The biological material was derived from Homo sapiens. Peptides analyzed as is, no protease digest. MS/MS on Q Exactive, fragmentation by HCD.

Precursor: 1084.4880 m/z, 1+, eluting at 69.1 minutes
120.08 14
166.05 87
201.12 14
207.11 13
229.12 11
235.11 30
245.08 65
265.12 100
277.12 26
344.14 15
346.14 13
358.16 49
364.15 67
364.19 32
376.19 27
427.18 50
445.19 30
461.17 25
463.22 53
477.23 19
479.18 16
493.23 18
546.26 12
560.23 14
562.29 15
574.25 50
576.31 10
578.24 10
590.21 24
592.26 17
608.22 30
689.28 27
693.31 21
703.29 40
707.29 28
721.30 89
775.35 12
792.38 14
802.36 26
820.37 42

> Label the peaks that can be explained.
y1 (166.05), y2 (265.12), y3 (364.19), y4 (493.23), b2 (245.08), b3 (358.16), b4 (445.19), b5 (592.26), b6 (721.30), b7 (820.37), y2-64 (201.12), y5-64 (576.31), b4-18 (427.18), b5-18 (574.25), b6-18 (703.29), b7-18 (802.36), a6 (693.31), a7 (792.38), internal-SF-28 (207.11), internal-EV (229.12), internal-SF (235.11), internal-FE (277.12), internal-SFE-18 (346.14), internal-SFE (364.15), internal-FEV (376.19), internal-SFEV (463.22), internal-EISF (477.23), imm. F (120.08)

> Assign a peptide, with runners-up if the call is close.
DEISFEVVM[Oxidation]
Est. probability: 99%

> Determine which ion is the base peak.
The peak at m/z 265.12 is the ion y2, which here means the last 2 residues (VM), charge 1+.

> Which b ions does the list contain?
b2, b3, b4, b5, b6 and b7.